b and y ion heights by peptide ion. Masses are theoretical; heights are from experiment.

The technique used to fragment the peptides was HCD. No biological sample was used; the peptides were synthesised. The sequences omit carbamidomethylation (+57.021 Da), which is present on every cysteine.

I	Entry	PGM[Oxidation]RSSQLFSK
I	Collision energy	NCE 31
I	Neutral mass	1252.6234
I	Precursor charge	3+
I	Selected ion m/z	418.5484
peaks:
147.113   0.77 [y1]
155.081   0.23 [b2]
234.145   0.49 [y2]
380.674   0.48 [b7 2+]
381.213   0.23 [y3]
437.216   0.32 [b8 2+]
494.297   0.12 [y4]
550.282   0.17 [y9 2+]
578.793   1.00 [y10 2+]
760.341   0.27 [b7]
873.425   0.19 [b8]

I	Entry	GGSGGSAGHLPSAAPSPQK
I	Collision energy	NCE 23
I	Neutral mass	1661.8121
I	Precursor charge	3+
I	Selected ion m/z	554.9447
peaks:
115.050   0.05 [b2]
147.113   0.02 [y1]
202.082   0.19 [b3]
259.104   0.08 [b4]
278.658   0.26 [y5 2+]
314.177   0.09 [y6 2+]
316.125   0.06 [b5]
334.641   0.01 [b9 2+]
349.695   0.01 [y7 2+]
372.224   0.07 [y3]
391.183   0.04 [b10 2+]
403.157   0.03 [b6]
439.709   0.05 [b11 2+]
441.738   0.67 [y9 2+]
459.256   0.03 [y4]
483.225   0.06 [b12 2+]
498.280   0.06 [y10 2+]
518.744   0.14 [b13 2+]
554.263   0.37 [b14 2+]
556.309   0.86 [y5]
566.809   0.03 [y11 2+]
595.320   0.24 [y12 2+]
602.789   0.01 [b15 2+]
627.346   0.14 [y6]
630.838   0.35 [y13 2+]
646.305   0.01 [b16 2+]
668.275   0.04 [b9]
674.354   0.46 [y14 2+]
698.383   0.10 [y7]
702.865   0.84 [y15 2+]
731.376   1.00 [y16 2+]
758.861   0.01 [b18 2+]
774.892   0.26 [y17 2+]
781.359   0.16 [b10]
785.415   0.10 [y8]
882.468   0.38 [y9]
965.444   0.02 [b12]
995.552   0.02 [y10]
1036.481   0.03 [b13]
1107.518   0.05 [b14]

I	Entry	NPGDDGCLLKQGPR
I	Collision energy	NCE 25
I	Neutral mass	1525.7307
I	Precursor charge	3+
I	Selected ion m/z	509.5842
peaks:
175.119   0.01 [y1]
212.103   0.11 [b2]
229.130   0.01 [y4 2+]
269.124   0.01 [b3]
272.172   0.02 [y2]
293.177   0.12 [y5 2+]
329.193   0.08 [y3]
349.719   0.06 [y6 2+]
384.151   0.01 [b4]
406.261   0.05 [y7 2+]
457.252   0.16 [y4]
486.276   0.05 [y8 2+]
514.787   0.96 [y9 2+]
572.301   0.25 [y10 2+]
585.347   0.07 [y5]
629.814   0.23 [y11 2+]
658.325   1.00 [y12 2+]
698.431   0.04 [y6]
706.851   0.18 [y13 2+]
716.230   0.01 [b7]
811.515   0.01 [y7]
829.315   0.01 [b8]
942.399   0.01 [b9]
971.545   0.01 [y8]